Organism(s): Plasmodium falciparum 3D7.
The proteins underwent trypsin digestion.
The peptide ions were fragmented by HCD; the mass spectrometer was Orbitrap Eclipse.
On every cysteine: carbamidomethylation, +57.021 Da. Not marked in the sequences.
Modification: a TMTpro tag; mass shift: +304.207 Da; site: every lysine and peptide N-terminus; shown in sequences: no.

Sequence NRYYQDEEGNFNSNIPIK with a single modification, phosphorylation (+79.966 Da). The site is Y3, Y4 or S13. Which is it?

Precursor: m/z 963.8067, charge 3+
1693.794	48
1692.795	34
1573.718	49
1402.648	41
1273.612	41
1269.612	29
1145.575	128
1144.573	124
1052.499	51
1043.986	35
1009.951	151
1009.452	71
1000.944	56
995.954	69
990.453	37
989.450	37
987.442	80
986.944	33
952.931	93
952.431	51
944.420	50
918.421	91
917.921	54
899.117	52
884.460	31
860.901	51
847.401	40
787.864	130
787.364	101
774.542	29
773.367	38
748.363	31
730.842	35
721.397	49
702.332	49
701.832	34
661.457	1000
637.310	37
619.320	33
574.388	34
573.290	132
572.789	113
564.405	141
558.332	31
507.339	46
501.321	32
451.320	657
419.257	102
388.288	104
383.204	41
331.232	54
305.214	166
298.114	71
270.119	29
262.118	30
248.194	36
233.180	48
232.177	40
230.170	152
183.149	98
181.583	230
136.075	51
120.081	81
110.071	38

Supporting ion data: b6 2+ at 572.789, b10 2+ at 787.364 and b6 at 1144.573. Fit: S13, not Y4. The site that agrees with b6 2+ at 572.789, b10 2+ at 787.364 and b6 at 1144.573 is S13 and not Y3. Localized to S13: NRYYQDEEGNFNS(ph)NIPIK.

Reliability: 99%
Peaks accounted for: 451.32 [y1 +K]; 564.41 [y2 +I]; 661.46 [y3 +P]; 331.23 [y3 2+]; 774.54 [y4 +I]; 419.26 [b1 +N]; 1144.57 [b6]; 572.79 [b6 2+]; 1273.61 [b7 +E]; 637.31 [b7 2+]; 1402.65 [b8 +E]; 701.83 [b8 2+]; 1573.72 [b10 +GN]; 787.36 [b10 2+]; 860.90 [b11 2+ +F]; 917.92 [b12 2+ +N]; 558.33 [b2-NH3]; 721.40 [b3-NH3]; 884.46 [b4-NH3]; 952.43 [b13-H3PO4 2+]; 1009.45 [b14-H3PO4 2+]; 262.12 [int NF]; 120.08 [immonium F]; 136.08 [immonium Y]; 305.21 [intact tag]; 573.29 [b6 2+ isotope]; 702.33 [b8 2+ isotope]; 787.86 [b10 2+ isotope]; 918.42 [b12 2+ isotope]; 952.93 [b13-H3PO4 2+ isotope]; 1009.95 [b14-H3PO4 2+ isotope]; 1145.58 [b6 isotope]